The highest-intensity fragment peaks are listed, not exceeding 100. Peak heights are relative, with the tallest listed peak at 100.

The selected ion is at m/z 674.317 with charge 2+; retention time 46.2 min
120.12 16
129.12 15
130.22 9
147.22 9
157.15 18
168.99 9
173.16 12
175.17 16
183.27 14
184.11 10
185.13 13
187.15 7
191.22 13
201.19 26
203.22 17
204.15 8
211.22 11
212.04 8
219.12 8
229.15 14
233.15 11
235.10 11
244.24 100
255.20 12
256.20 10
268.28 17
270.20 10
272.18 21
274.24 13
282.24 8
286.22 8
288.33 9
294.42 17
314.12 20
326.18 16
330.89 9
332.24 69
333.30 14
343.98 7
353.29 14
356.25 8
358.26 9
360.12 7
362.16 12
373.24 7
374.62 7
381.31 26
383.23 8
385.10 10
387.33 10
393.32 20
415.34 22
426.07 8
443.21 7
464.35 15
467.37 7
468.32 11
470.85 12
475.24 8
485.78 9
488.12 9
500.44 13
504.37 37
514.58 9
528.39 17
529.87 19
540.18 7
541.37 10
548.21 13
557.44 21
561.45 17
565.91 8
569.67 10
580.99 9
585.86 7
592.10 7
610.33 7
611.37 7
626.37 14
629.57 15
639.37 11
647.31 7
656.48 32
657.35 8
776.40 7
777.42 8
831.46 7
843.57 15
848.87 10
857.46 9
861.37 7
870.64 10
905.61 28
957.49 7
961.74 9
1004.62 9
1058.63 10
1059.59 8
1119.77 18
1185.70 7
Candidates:
  EVDVEEVGESAGK: 90%
PTMs: none; Elemental formula: C55H90N14O25; Matched intensity: 14%; Backbone bonds with an ion: 9 of 12; Protein: RNA-binding S4 domain-containing protein (DR_0787, Q9RW82); Residues: 138-150
Peak labels: y1-H2O (129.12) | y1 (147.22) | y2-NH3 (187.15) | a2 (201.19) | b2-H2O (211.22) | b2 (229.15) | b3-H2O (326.18) | y4 (362.16) | b4 (443.21) | y6 (548.21) | y7 (647.31) | y8 (776.40) | b8 (857.46) | y9 (905.61) | y10 (1004.62)

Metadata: Cleavage enzyme: trypsin. For these spectra the fragmentation method was HCD. Fragment m/z values are accurate only to about 0.5.